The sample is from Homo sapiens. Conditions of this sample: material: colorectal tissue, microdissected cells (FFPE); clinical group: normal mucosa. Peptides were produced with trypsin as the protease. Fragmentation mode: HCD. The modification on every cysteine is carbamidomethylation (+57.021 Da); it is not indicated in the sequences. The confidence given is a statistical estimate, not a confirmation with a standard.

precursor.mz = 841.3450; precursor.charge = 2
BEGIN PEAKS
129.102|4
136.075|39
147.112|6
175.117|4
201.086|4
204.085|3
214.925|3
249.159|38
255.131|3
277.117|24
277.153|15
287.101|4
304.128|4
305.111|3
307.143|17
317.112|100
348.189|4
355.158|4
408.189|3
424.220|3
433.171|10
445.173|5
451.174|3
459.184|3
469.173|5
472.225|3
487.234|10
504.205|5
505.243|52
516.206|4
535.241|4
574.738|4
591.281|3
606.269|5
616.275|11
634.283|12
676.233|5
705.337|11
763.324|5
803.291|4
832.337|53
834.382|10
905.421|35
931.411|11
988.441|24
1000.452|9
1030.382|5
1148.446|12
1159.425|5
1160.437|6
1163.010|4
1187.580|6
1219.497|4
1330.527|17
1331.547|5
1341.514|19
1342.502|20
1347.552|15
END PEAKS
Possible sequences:
- [Acetyl]-EYQACGPAEEPTCK (confidence 99%)
Modified residues: acetylation on the N-terminus
Elemental formula: C69H104N18O27S2
Monoisotopic mass: 1680.6760 Da
Mass error: -0.3 ppm
Explained intensity: 61%
Cleavages seen: 12 of 13
Species: Homo sapiens
Precursor neutral mass: 1680.675 Da
Order taken from the database: E1-Y2
Ion assignments: 317.112 -> b2-H2O, 832.337 -> precursor-H2O^2, 505.243 -> y4, 136.075 -> Y immonium, 988.441 -> y9, 1330.527 -> y12-NH3, 307.143 -> y2, 1347.552 -> y12, 634.283 -> y5, 616.275 -> y5-H2O, 931.411 -> y8, 834.382 -> y7, 487.234 -> y4-H2O, 1160.437 -> b10-NH3, 147.112 -> y1, 445.173 -> b3-H2O, 676.233 -> b5-H2O, 763.324 -> y6, 1030.382 -> b9-H2O, 1159.425 -> b10-H2O, 355.158 -> GPAE internal, 574.738 -> y10^2, 201.086 -> AE internal, 1219.497 -> y11, 516.206 -> b4-H2O, 129.102 -> y1-H2O, 408.189 -> y3